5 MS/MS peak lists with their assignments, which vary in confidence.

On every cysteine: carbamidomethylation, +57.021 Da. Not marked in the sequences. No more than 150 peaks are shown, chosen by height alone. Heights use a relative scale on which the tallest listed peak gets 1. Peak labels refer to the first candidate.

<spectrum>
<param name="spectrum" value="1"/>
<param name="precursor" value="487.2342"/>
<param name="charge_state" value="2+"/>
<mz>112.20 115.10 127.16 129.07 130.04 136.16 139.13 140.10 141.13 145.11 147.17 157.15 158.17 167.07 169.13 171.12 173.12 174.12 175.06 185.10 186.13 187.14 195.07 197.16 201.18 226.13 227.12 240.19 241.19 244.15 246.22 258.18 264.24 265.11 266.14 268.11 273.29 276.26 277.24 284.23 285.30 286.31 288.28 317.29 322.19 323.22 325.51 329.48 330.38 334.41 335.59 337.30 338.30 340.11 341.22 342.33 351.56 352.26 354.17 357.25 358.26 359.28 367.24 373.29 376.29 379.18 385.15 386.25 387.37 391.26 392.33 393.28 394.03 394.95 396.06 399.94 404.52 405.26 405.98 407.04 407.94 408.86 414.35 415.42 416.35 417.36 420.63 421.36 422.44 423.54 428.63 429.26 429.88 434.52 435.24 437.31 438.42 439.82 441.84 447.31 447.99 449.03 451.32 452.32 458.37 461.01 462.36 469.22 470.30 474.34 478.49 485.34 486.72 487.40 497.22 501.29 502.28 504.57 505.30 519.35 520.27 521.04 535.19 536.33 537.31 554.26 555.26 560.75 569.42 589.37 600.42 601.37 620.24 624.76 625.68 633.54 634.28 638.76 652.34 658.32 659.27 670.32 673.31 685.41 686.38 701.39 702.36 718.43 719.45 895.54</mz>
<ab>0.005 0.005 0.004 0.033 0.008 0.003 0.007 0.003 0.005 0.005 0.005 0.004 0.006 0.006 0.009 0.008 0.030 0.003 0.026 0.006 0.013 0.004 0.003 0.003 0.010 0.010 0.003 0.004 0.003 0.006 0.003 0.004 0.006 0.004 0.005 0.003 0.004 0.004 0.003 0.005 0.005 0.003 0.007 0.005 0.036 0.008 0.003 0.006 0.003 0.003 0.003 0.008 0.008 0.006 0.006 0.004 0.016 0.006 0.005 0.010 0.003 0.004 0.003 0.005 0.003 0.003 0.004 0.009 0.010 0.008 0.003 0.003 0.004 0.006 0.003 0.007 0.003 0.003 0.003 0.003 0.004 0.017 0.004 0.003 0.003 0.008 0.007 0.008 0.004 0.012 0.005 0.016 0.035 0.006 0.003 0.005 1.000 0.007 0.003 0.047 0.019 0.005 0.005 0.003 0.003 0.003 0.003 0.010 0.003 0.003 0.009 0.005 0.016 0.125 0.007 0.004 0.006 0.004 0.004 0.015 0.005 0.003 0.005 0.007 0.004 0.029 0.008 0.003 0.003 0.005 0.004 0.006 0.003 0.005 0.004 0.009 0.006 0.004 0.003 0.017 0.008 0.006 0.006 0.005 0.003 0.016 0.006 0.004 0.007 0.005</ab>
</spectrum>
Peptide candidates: unassigned
Measured neutral mass: 972.454 Da

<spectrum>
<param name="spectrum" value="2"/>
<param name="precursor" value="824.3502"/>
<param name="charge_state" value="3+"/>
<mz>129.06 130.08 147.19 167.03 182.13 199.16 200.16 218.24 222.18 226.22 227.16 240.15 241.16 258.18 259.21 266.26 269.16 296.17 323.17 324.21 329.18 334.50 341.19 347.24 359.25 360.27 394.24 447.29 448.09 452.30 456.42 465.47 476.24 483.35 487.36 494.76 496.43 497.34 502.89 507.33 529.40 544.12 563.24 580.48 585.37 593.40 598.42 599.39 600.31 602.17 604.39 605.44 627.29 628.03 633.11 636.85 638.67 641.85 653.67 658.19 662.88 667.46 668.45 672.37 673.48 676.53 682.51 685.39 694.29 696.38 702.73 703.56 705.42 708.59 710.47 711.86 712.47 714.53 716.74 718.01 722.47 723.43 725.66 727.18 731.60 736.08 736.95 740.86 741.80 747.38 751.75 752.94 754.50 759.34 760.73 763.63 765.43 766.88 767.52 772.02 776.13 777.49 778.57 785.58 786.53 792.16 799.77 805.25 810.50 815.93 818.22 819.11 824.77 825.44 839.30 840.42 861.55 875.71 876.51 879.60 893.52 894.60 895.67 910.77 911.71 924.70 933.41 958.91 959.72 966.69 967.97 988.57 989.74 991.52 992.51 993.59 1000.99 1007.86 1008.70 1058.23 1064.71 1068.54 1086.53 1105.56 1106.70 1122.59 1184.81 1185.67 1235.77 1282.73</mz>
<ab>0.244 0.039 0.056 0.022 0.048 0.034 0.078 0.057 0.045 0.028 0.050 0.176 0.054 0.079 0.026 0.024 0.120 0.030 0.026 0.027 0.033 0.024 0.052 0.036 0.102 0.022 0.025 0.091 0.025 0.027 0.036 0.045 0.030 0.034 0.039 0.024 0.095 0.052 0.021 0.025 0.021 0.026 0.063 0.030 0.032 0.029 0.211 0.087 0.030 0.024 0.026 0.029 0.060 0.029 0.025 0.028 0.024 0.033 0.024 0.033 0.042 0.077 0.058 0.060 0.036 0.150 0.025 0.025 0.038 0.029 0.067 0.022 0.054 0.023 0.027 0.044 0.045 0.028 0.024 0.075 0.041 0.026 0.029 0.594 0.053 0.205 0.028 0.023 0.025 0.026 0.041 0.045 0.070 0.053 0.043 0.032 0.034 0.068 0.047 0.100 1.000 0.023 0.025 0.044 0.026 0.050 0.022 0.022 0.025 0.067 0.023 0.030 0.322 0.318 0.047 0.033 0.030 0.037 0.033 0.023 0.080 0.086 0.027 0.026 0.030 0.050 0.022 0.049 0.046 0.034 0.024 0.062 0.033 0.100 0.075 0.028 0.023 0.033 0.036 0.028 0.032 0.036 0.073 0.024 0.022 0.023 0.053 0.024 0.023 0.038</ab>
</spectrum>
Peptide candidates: no peptide assigned
Measured neutral mass: 2470.029 Da

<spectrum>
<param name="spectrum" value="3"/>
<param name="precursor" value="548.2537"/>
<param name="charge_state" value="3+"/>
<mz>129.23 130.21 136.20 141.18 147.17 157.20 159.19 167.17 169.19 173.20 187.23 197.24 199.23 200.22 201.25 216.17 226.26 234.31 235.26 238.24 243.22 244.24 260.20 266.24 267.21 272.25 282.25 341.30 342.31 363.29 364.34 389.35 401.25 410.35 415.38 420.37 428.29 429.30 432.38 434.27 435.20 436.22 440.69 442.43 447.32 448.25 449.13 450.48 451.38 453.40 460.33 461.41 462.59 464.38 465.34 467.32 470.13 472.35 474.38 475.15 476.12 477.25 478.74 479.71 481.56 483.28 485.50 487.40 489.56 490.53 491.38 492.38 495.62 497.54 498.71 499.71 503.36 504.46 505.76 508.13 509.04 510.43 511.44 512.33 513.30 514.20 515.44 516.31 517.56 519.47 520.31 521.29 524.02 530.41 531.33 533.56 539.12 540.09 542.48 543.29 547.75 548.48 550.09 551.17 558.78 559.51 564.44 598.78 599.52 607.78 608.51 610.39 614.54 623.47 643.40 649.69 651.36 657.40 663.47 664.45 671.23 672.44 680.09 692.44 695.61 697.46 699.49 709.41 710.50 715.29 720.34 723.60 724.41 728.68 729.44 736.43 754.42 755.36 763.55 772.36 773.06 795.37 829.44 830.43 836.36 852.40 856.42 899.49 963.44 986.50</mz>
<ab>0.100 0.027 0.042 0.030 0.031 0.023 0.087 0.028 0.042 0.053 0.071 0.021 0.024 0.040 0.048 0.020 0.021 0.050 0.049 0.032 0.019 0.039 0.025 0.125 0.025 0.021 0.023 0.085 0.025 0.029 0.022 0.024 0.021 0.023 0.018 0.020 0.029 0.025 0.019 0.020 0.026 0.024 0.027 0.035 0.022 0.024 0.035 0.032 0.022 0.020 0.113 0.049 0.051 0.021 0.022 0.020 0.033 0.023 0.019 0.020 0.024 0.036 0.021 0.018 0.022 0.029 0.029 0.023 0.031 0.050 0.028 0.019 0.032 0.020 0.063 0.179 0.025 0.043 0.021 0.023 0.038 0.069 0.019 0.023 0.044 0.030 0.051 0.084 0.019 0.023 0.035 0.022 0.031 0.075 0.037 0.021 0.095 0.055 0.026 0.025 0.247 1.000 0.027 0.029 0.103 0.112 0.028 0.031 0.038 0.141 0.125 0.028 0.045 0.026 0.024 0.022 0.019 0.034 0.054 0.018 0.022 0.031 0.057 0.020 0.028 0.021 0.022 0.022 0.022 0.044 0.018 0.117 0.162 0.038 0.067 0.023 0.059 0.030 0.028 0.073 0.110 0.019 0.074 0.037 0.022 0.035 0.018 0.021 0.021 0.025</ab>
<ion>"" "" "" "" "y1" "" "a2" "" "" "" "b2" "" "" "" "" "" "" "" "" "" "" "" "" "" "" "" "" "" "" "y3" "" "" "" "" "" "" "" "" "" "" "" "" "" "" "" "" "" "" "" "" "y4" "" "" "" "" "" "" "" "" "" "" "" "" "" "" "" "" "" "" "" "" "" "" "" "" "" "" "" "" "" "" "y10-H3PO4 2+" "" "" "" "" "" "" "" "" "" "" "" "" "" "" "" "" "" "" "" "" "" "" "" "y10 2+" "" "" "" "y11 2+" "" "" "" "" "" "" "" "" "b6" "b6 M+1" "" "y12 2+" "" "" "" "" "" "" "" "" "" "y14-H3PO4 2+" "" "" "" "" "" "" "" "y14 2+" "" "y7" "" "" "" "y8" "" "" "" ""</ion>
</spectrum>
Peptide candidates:
1. VSLEPHQGPGT[+79.9663]PESK, confident
Measured neutral mass: 1641.739 Da
Residues whose order the peaks leave open: P9-T11, E13-S14

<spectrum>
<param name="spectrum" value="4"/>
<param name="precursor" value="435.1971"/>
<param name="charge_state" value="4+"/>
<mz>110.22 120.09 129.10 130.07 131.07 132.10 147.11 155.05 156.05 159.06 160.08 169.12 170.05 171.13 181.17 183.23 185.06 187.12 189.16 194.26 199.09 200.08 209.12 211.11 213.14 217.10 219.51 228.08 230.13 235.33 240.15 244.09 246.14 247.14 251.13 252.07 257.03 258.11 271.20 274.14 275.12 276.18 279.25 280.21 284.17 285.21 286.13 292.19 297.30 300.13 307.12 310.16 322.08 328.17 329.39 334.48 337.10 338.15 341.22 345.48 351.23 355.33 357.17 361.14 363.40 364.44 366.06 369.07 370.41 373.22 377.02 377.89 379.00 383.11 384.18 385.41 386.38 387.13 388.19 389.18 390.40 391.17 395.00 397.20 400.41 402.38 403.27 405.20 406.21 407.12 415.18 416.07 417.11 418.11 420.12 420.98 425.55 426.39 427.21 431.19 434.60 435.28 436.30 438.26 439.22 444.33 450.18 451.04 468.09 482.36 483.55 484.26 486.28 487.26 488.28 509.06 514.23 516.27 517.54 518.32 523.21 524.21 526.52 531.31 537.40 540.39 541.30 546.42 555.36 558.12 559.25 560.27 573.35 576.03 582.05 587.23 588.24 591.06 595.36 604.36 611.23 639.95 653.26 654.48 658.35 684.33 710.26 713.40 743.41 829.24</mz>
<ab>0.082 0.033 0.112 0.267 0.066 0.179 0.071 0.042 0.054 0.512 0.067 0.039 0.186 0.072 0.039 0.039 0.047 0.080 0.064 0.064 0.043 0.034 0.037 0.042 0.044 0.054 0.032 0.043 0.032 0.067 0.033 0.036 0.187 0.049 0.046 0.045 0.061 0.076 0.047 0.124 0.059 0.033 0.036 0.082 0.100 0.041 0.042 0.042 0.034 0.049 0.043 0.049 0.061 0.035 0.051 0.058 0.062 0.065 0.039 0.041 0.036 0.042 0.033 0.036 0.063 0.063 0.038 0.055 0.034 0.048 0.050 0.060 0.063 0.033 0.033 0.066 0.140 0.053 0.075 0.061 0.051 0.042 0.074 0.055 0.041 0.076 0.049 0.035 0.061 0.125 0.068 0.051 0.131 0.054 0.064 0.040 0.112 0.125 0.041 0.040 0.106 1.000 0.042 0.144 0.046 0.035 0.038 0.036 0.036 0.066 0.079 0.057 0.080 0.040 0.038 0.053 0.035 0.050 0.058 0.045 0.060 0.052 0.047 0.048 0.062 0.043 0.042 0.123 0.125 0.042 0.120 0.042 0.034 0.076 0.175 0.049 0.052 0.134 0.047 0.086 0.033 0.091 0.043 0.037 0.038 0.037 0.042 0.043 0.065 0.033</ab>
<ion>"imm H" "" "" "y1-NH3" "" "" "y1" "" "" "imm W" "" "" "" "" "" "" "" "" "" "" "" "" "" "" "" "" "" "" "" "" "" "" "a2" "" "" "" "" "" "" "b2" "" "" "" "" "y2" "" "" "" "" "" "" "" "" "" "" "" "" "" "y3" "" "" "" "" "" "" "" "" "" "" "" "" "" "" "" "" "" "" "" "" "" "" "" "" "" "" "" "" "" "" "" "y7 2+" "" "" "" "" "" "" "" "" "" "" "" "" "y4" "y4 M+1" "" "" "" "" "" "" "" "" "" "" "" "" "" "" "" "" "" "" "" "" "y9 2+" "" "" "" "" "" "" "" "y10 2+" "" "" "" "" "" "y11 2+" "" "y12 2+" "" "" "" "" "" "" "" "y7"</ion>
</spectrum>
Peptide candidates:
1. WSWAGALHHSS[+79.9663]PGHK, leaning
2. WSWAGALHHS[+79.9663]SPGHK, doubtful
Too few site-determining ions to place the modification firmly.
Measured neutral mass: 1736.759 Da

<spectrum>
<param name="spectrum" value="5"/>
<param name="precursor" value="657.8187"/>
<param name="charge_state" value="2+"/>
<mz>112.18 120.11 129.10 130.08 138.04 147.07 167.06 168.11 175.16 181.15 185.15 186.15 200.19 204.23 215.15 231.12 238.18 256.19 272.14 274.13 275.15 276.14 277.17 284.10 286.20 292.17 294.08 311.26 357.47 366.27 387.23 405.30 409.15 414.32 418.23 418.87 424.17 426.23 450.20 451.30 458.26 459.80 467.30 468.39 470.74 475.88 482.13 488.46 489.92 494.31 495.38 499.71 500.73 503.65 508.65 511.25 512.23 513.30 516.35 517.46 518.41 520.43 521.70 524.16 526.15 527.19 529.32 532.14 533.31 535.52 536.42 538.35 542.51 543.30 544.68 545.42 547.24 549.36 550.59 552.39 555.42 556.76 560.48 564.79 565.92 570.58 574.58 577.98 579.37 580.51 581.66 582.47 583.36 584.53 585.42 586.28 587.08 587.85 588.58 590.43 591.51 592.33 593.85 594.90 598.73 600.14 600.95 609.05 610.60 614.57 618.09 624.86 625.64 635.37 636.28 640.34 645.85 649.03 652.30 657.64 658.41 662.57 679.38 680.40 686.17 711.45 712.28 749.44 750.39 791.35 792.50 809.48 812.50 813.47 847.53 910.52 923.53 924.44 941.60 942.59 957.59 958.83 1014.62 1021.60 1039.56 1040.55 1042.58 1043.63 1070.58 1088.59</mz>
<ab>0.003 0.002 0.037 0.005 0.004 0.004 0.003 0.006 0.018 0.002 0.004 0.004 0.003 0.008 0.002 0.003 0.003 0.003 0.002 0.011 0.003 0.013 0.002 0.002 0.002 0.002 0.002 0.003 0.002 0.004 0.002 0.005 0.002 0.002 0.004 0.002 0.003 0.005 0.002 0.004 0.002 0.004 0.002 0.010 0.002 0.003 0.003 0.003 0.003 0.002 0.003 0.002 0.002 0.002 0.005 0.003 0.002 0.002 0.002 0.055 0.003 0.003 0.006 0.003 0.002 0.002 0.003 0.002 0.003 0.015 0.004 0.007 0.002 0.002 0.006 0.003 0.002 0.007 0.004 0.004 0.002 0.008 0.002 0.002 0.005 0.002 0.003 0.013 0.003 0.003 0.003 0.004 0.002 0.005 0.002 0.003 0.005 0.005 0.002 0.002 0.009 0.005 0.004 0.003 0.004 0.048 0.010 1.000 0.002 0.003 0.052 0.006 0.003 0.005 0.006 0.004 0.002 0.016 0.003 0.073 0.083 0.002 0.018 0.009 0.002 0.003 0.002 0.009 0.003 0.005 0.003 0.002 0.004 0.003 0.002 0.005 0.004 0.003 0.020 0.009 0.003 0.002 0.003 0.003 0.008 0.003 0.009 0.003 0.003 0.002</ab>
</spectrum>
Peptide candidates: no peptide assigned
Measured neutral mass: 1313.623 Da

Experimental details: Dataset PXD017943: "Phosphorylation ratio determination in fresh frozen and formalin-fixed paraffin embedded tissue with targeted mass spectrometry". Sampled organism(s): Homo sapiens. The study tests whether targeted parallel reaction monitoring (PRM) can determine phosphorylation ratios of selected phosphosites (AHNAK, CAMK2D, EIF4B, EGFR) in formalin-fixed paraffin-embedded (FFPE) tissue as well as in fresh frozen (FF) tissue. Normal brain and glioblastoma tissues were processed in parallel as FF and FFPE, with stable isotope labelled peptide spikes and repeated processing and injections to assess reproducibility. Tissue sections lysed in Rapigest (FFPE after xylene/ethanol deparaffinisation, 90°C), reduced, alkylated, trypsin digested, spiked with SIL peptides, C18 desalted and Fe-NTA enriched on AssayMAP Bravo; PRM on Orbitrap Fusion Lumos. Instrument used: Orbitrap Fusion Lumos. Fragments were measured at unit resolution, so match them within 0.5 m/z.